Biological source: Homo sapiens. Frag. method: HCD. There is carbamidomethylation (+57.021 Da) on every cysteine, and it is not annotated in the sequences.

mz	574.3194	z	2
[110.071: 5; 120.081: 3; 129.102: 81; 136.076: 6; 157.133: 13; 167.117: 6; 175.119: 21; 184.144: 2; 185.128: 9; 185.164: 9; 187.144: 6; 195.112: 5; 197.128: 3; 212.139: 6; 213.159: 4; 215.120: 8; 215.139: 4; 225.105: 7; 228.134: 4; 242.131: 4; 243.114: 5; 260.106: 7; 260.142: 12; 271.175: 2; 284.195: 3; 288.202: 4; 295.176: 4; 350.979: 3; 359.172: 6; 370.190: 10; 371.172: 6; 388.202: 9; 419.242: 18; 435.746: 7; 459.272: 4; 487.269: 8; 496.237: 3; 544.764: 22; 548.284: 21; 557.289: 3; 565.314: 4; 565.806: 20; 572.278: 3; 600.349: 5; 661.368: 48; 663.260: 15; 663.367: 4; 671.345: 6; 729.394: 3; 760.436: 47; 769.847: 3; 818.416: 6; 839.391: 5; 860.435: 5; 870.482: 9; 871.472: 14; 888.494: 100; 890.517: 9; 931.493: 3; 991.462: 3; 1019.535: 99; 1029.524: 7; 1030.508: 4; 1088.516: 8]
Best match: KMQVLEMIR
Confidence: 99%
Formula: C49H90N14O13S2; Theoretical neutral mass: 1146.6253 Da; Error: -0.9 ppm; Species: Homo sapiens; Residues the ladder does not order: none
Assignments:
m/z 175.119: y1 +R
m/z 288.202: y2 +I
m/z 419.242: y3 +M
m/z 548.284: y4 +E
m/z 661.368: y5 +L
m/z 760.436: y6 +V
m/z 888.494: y7 +Q
m/z 1019.535: y8 +M
m/z 260.142: b2 +KM
m/z 388.202: b3 +Q
m/z 487.269: b4 +V
m/z 600.349: b5 +L
m/z 729.394: b6 +E
m/z 860.435: b7 +M
m/z 271.175: y2-NH3
m/z 870.482: y7-H2O
m/z 871.472: y7-NH3
m/z 435.746: y7-H2O(2+)
m/z 242.131: b2-H2O
m/z 243.114: b2-NH3
m/z 370.190: b3-H2O
m/z 371.172: b3-NH3
m/z 459.272: a4
m/z 565.314: precursor-H2O(2+)
m/z 565.806: precursor-NH3(2+)
m/z 185.164: VL-CO internal
m/z 213.159: VL internal
m/z 228.134: QV internal
m/z 260.106: MQ internal
m/z 359.172: MQV internal